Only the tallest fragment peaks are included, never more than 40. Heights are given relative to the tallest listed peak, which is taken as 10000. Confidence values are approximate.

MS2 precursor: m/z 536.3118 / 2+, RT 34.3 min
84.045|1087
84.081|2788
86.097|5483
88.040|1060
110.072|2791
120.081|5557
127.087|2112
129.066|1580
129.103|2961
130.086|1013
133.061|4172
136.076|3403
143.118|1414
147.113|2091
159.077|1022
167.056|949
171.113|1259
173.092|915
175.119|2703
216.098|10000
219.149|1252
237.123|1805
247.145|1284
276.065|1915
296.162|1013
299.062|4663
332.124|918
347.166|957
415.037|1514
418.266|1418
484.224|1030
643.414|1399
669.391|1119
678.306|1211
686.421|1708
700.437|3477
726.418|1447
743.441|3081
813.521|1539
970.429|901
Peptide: TNLGPK[Carbamyl]GTLK
Chance of being right: 90%
Mods: carbamylation on K6; Elemental formula: C46H82N14O15; Precursor mass error: +0.6 ppm; Intensity explained: 38%; Backbone bonds with an ion: 5 of 9; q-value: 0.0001; Organism: Dreissena polymorpha
Labelled peaks: b2 at 216.098 | imm. L/I at 86.097 | y7 at 743.441 | y1-H2O at 129.103 | imm. K-NH3 at 84.081 | y1 at 147.113 | y6 at 686.421 | y7-NH3 at 726.418 | y4 at 418.266 | y6-NH3 at 669.391 | y1-NH3 at 130.086

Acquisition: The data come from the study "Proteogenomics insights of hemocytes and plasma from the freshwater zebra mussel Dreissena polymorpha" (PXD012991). Organism(s): Dreissena polymorpha. Enzyme: trypsin. The instrument was Q Exactive.